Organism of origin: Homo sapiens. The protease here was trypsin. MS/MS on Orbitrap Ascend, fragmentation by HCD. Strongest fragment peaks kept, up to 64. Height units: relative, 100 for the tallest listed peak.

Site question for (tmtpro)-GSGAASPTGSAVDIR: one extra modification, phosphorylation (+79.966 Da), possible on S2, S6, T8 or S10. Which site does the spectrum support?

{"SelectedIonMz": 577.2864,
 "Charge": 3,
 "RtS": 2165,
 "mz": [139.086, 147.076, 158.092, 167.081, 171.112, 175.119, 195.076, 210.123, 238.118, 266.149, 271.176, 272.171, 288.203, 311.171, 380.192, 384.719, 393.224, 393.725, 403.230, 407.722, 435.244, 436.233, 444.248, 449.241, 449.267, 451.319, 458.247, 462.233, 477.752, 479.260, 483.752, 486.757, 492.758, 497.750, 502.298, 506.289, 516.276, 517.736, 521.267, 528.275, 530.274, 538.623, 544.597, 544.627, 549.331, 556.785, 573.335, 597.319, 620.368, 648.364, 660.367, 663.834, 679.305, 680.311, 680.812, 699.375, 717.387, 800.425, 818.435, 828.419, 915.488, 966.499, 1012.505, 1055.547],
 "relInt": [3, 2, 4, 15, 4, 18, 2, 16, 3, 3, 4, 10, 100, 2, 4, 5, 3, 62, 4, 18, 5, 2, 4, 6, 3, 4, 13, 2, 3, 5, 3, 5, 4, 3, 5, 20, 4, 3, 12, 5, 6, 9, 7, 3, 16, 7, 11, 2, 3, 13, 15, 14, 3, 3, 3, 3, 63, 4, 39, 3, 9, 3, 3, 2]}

ion(s): y9²⁺ at 458.247 and y8 at 818.435 | fits: S6 | does not fit: T8. Compatible with b2 at 449.267, b3 at 506.289 and b5 at 648.364: S6. Not compatible: S2. The assignment to S6 agrees with y9²⁺ at 458.247, y6 at 660.367 and y8 at 818.435, while the assignment to S10 does not. S6 bears the modification, and the peptide is (tmtpro)-GSGAAS(ph)PTGSAVDIR.

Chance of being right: 99%
Peak annotations: 158.092 -> y1-NH3; 171.112 -> int AV; 175.119 -> y1; 271.176 -> y2-NH3; 288.203 -> y2; 403.230 -> y3; 449.241 -> y9-H2O²⁺; 449.267 -> b2; 458.247 -> y9²⁺; 492.758 -> y10-H3PO4²⁺; 502.298 -> y4; 506.289 -> b3; 528.275 -> y11-H3PO4²⁺; 544.627 -> p-H3PO4³⁺; 573.335 -> y5; 620.368 -> a5; 648.364 -> b5; 660.367 -> y6; 699.375 -> y7-H2O; 717.387 -> y7; 800.425 -> y8-H2O; 818.435 -> y8; 915.488 -> y9; 1055.547 -> y11-H3PO4